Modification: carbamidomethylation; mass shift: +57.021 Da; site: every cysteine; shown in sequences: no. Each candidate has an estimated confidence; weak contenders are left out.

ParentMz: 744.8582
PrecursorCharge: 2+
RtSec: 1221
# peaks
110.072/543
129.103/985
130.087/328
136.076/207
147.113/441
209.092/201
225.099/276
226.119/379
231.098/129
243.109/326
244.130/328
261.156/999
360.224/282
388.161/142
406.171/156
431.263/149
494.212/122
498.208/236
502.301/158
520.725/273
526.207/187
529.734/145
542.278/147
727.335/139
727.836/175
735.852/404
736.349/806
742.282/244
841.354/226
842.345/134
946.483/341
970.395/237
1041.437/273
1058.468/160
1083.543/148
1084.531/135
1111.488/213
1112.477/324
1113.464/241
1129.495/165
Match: QNYHSEVEAAVNK
Reliability: near certain
Alternatives: none
Modifications: none
Chemical formula: C63H97N19O23
Calculated mass: 1487.7005 Da
Precursor mass error: +0.9 ppm
Backbone bonds with an ion: 8 of 12
Stretches of unproven order: Q1-N2, S5-E8
Labelled peaks: 110.07 -> immonium H | 129.10 -> y1-H2O | 130.09 -> y1-NH3 | 136.08 -> immonium Y | 147.11 -> y1 | 225.10 -> b2-H2O | 243.11 -> b2 | 244.13 -> y2-NH3 | 261.16 -> y2 | 360.22 -> y3 | 388.16 -> b3-H2O | 406.17 -> b3 | 431.26 -> y4 | 494.21 -> b8^2+ | 502.30 -> y5 | 520.73 -> b9-H2O^2+ | 526.21 -> b4-NH3 | 529.73 -> b9^2+ | 542.28 -> y10^2+ | 735.85 -> prec-H2O^2+ | 736.35 -> prec-NH3^2+ | 742.28 -> b6-NH3 | 841.35 -> b7-NH3 | 946.48 -> y9 | 970.40 -> b8-NH3 | 1041.44 -> b9-NH3 | 1058.47 -> b9 | 1083.54 -> y10 | 1111.49 -> b10-H2O | 1112.48 -> b10-NH3 | 1129.50 -> b10

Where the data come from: Digest: trypsin. Peptide fragmentation: HCD.